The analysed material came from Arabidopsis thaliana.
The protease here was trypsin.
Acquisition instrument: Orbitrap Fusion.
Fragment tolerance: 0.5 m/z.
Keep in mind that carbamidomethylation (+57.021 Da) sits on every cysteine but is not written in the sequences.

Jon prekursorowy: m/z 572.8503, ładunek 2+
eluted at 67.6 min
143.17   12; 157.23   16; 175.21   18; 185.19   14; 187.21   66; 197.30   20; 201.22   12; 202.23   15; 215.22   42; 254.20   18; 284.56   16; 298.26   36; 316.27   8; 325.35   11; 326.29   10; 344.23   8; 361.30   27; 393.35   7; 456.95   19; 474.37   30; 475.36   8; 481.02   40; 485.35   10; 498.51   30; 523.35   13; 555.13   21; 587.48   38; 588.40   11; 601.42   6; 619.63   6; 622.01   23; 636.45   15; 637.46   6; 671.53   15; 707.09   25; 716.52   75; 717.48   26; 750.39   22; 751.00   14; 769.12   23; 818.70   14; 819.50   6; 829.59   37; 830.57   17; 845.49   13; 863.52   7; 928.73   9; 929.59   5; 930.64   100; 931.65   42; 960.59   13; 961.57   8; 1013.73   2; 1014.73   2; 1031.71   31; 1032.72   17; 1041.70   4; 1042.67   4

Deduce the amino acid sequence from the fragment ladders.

With a charge of 2+, the precursor at m/z 572.8503 amounts to 1143.686 Da as a neutral molecule.

The y ions, taken from the C-terminus, build up from water plus a proton (19.018):
y1 175.21: +156.19 = R
y(n) 361.30: +186.09 = a gap that may be W, or A + D, or E + G, or S + V (this step gives no order)
y(n) 474.37: +113.07 = L/I
y(n) 587.48: +113.11 = L/I
y(n) 716.52: +129.04 = E
y(n) 829.59: +113.07 = L/I
y(n) 930.64: +101.05 = T
y(n) 1031.71: +101.07 = T
End of the y ladder to MH+: 112.98 = L/I

The b ladder begins at 1.007 (a proton) and is read from the N-terminus:
b2 215.22: +214.21 = a gap that may be D + V, or L/I + T (this step gives no order)
b3 316.27: +101.05 = T
b(n) 671.53: +355.26 = a stretch of undetermined residues

These steps get as far as LTTLELL<gap 186.09>R, leaving the gaps open. L is written for L/I.

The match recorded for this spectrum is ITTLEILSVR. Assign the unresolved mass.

SV weighs 186.100, for the gap of 186.09.
Its calculated mass is 1143.686 Da, and the precursor gives 1143.686.

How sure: 0.99
Marked peaks: 930.64: y8, 716.52: y6, 187.21: a2, 931.65: y8 isotope, 215.22: b2, 587.48: y5, 829.59: y7, 298.26: b3-H2O, 1031.71: y9, 474.37: y4, 361.30: y3, 717.48: y6 isotope, 175.21: y1, 830.57: y7 isotope, 1032.72: y9 isotope, 157.23: y1-H2O, 671.53: b6, 588.40: y5 isotope, 475.36: y4 isotope, 316.27: b3, 344.23: y3-NH3, 1014.73: y9-NH3, 1013.73: y9-H2O